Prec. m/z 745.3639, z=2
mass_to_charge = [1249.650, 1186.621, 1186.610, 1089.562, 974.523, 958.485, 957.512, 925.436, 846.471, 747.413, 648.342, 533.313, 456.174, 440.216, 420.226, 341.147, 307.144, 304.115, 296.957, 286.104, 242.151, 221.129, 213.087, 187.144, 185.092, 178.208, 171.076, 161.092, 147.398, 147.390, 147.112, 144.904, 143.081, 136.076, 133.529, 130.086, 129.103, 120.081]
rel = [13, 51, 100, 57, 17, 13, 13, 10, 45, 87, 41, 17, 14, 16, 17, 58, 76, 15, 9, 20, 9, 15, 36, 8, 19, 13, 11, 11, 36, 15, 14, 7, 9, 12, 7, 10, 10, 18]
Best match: TSDPDQVVDLIC(cam)K
Confidence in the match: 0.99
Formula: C62H104N16O24S; Precursor mass error: +0.2 ppm; Matched intensity: 74%; Bonds covered: 10 of 12; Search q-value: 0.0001; Protein: RNA (guanine-9-)-methyltransferase domain-containing protein 1 (LOC113501930, A0A7E5WF67); Taxon: Trichoplusia ni; Precursor neutral mass: 1488.713 Da; Residues the ladder does not order: T1-D3
Peak labels: y1-H2O = 129.103, y1-NH3 = 130.086, y1 = 147.112, a2 = 161.092, b2-H2O = 171.076, int DP-CO = 185.092, int DP = 213.087, b3-H2O = 286.104, b3 = 304.115, y2 = 307.144, int PDQ = 341.147, y3 = 420.226, int PDQV = 440.216, int DPDQ = 456.174, y4 = 533.313, y5 = 648.342, y6 = 747.413, y7 = 846.471, y8-NH3 = 957.512, y8 = 974.523, y9 = 1089.562, y10 = 1186.610

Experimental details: Species in the dataset: Spodoptera frugiperda and Trichoplusia ni. Sample conditions: strain: High Five; material: cells; extract: tryptic peptides, high pH reversed-phase prefractionated; method: MaxQuant Andromeda peak list, HCD FTMS. For digestion, trypsin was used. Processing: isotope clusters collapsed and converted to charge 1; other peaks left as measured.